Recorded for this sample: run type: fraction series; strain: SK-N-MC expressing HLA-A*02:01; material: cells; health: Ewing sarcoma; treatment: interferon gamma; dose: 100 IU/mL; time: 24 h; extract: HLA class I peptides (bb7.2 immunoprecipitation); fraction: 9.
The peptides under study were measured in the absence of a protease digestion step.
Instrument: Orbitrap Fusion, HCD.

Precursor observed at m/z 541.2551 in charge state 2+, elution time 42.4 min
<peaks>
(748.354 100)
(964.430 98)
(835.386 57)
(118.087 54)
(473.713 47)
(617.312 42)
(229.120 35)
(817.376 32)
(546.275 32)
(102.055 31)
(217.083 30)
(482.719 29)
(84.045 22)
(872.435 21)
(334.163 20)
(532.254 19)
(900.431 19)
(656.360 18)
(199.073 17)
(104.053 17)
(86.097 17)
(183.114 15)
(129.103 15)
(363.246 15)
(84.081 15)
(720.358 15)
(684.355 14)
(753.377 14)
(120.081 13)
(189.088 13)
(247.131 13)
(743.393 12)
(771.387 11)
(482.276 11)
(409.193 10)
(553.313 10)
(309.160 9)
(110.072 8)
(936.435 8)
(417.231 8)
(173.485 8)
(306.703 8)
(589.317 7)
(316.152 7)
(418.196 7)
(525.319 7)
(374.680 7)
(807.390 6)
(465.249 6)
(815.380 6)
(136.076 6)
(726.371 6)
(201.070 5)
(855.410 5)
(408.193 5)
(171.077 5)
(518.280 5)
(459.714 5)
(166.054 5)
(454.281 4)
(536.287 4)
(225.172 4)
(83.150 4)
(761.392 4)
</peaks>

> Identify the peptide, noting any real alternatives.
RLM(+15.99)EAMSEV, very high

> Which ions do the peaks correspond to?
b6 = 748.354 | b8 = 964.430 | b7 = 835.386 | y1 = 118.087 | b8-H2O^2 = 473.713 | b5 = 617.312 | y2-H2O = 229.120 | b7-H2O = 817.376 | b4 = 546.275 | imm(E) = 102.055 | internal-SE = 217.083 | b8^2 = 482.719 | imm(E-H2O) = 84.045 | y3 = 334.163 | precursor-H2O^2 = 532.254 | b8-CH4SO = 900.431 | internal-SE-H2O = 199.073 | imm(M) = 104.053 | imm(L/I) = 86.097 | a6 = 720.358 | b6-CH4SO = 684.355 | internal-SE-CO = 189.088 | y2 = 247.131 | b7-CH4SO = 771.387 | b4-CH4SO = 482.276 | b7-H2O^2 = 409.193 | b5-CH4SO = 553.313 | b5^2 = 309.160 | a8 = 936.435 | b3 = 417.231 | a5 = 589.317 | y3-H2O = 316.152 | b7^2 = 418.196 | b6^2 = 374.680 | a7 = 807.390 | a4 = 518.280

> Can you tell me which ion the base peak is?
For m/z 748.354, the assignment is b6: the first 6 residues (RLMEAM), charge 1+.

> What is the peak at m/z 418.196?
Peak at m/z 418.196, assigned b7^2: the first 7 residues (RLMEAMS), charge 2+.

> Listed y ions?
y1, y2 and y3.

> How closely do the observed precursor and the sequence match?
The m/z should be 541.2545 in theory, so the error is +1.2 ppm.